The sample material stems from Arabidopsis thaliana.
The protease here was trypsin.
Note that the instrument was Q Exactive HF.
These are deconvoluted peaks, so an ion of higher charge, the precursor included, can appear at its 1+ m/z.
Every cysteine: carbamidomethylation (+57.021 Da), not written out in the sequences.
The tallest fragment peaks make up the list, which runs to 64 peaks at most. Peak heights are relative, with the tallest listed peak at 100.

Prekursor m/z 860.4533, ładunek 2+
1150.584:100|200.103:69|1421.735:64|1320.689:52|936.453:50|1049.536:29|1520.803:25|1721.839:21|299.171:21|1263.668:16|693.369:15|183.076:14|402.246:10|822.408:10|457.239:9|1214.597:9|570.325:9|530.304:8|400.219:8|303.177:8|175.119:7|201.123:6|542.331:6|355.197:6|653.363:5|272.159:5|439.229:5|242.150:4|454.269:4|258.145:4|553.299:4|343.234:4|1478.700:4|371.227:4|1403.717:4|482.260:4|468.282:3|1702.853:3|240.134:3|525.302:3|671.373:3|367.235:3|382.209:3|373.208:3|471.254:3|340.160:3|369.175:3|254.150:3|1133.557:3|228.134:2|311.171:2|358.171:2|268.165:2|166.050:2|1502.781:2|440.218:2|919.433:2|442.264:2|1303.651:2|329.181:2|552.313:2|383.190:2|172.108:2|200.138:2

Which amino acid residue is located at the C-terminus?
R = arginine.

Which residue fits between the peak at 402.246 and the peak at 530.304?
With a residue mass of 128.059, glutamine (Q) matches the gap of 128.058.

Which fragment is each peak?
  172.108 a2+
  175.119 y1+
  183.076 b2-NH3+
  200.103 b2+
  200.138 int(QV-CO)
  201.123 int(VT)
  228.134 int(QV)
  240.134 int(VTG-H2O)
  254.150 int(TGI-H2O)
  258.145 int(VTG)
  272.159 int(TGI)
  299.171 b3+
  303.177 y2+
  311.171 int(QVT-H2O)
  329.181 int(QVT)
  371.227 int(VTGI)
  373.208 int(TGIT)
  382.209 b4-H2O+
  383.190 b4-NH3+
  400.219 b4+
  402.246 y3+
  439.229 b5-H2O+
  440.218 b5-NH3+
  442.264 int(ITIN)
  457.239 b5+
  530.304 y4+
  542.331 a6+
  552.313 b6-H2O+
  553.299 b6-NH3+
  570.325 b6+
  653.363 b7-H2O+
  671.373 b7+
  693.369 y5+
  822.408 y6+
  919.433 y7-NH3+
  936.453 y7+
  1049.536 y8+
  1133.557 y9-NH3+
  1150.584 y9+
  1263.668 y10+
  1320.689 y11+
  1403.717 y12-H2O+
  1421.735 y12+
  1520.803 y13+

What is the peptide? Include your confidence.
AQVTGITINEYQVQR
Confidence in the match: 0.99

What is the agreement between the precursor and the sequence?
theoretical_mz=860.4549; error=-1.8 ppm.

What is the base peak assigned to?
Identity of m/z 1150.584: y9+ - the last 9 residues (TINEYQVQR), charge 1+.

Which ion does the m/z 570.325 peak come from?
What appears at m/z 570.325 is b6+, namely the first 6 residues (AQVTGI), charge 1+.

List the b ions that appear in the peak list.
b2, b3, b4, b5, b6 and b7.